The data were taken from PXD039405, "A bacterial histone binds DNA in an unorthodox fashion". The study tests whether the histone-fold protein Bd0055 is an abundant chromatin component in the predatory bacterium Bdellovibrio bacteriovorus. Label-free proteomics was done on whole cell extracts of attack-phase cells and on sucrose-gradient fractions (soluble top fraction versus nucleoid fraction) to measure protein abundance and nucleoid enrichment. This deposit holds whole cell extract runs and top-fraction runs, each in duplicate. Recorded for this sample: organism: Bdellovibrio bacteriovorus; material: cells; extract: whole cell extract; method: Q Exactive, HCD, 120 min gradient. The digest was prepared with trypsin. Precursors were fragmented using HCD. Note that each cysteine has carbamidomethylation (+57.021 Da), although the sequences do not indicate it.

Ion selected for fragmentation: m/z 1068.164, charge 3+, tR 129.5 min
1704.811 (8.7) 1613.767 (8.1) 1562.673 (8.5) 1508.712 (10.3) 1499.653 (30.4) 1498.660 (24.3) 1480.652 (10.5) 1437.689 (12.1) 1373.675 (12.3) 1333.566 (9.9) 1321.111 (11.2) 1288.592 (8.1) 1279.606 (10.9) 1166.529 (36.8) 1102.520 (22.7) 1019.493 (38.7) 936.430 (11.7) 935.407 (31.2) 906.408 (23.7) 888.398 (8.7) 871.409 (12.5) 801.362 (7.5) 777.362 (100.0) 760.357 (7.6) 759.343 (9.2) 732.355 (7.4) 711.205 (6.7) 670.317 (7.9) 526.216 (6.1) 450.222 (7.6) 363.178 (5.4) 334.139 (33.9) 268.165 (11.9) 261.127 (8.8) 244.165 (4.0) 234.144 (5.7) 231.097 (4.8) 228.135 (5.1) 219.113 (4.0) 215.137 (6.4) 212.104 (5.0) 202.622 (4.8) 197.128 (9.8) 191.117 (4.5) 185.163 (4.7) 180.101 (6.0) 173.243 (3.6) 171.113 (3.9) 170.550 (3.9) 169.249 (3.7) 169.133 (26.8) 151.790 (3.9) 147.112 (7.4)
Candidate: LM(+15.99)DFGFHAPTMSFPVAGTLM(+15.99)IEPTESESK
Conf.: 0.90
Modifications: oxidation on M2 and oxidation on M20 | Cleavages seen: 13 of 28 | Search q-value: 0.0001 | Source protein: Glycine dehydrogenase (decarboxylating) (gcvP, Q6MPZ6) | Residues: 834-862 | Neutral mass: 3201.470 Da | Residues the ladder does not order: L1-M2, D3-A8, P9-F13, P14-V15, G17-T18, P23-E25, S26-E27
What each peak is: 147.112 y1+; 234.144 y2+; 450.222 y4+; 777.362 y7+; 906.408 y8+; 1019.493 y9+; 1166.529 y10+; 1279.606 y11+; 1437.689 y13+; 1508.712 y14+; 1704.811 y16+; 261.127 b2+; 935.407 b8+; 1498.660 b13+; 759.343 y7-H2O+; 888.398 y8-H2O+; 1102.520 y10-CH4SO+; 1373.675 y13-CH4SO+; 197.128 b2-CH4SO+; 871.409 b8-CH4SO+; 1333.566 b12-H2O+; 1480.652 b13-H2O+; 171.113 VA internal; 215.137 TL internal; 228.135 VAG internal; 231.097 TE internal; 268.165 PVA internal; 1499.653 b13+ 13C